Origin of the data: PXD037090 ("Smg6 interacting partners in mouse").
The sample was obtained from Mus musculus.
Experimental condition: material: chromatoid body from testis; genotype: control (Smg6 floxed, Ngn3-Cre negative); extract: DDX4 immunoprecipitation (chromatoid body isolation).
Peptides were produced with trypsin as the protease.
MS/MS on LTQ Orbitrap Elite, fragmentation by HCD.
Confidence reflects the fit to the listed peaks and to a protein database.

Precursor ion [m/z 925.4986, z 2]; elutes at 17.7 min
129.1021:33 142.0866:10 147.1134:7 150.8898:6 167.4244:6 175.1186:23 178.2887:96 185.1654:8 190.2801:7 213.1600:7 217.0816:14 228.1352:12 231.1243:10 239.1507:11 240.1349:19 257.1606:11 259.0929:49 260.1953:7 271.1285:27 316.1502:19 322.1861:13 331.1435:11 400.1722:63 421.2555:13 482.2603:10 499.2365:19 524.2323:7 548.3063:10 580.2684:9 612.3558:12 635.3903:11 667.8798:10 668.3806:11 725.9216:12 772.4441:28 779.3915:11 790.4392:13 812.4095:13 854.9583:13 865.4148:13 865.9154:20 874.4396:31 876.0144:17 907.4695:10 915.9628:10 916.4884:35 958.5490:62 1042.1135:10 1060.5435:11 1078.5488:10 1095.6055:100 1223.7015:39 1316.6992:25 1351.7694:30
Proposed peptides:
1) (ac)-VEEVQKHSVHTLVFR, 0.99
Modified residues: acetylation on the N-terminus
Precursor error: -1.1 ppm
Share of listed intensity explained: 63%
Backbone bonds with an ion: 12 of 14
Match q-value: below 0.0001
Taxon: Mus musculus
Neutral mass: 1848.983 Da
Residues the ladder does not order: S8-V9, T11-L12
Annotated peaks:
- b1, 142.0866
- y1, 175.1186
- int. LV-CO, 185.1654
- int. LV, 213.1600
- int. VQ, 228.1352
- int. QK, 257.1606
- int. EE, 259.0929
- b2, 271.1285
- y2, 322.1861
- b3, 400.1722
- y3, 421.2555
- b4, 499.2365
- y9^2, 548.3063
- y10^2, 612.3558
- y5, 635.3903
- y11-NH3^2, 667.8798
- y11-NH3^2 M+1, 668.3806
- y12^2, 725.9216
- y6, 772.4441
- y13^2, 790.4392
- y14^2, 854.9583
- b7-H2O, 874.4396
- prec-H2O^2, 916.4884
- y8, 958.5490
- b9-H2O, 1060.5435
- b9, 1078.5488
- y9, 1095.6055
- y10, 1223.7015
- y11, 1351.7694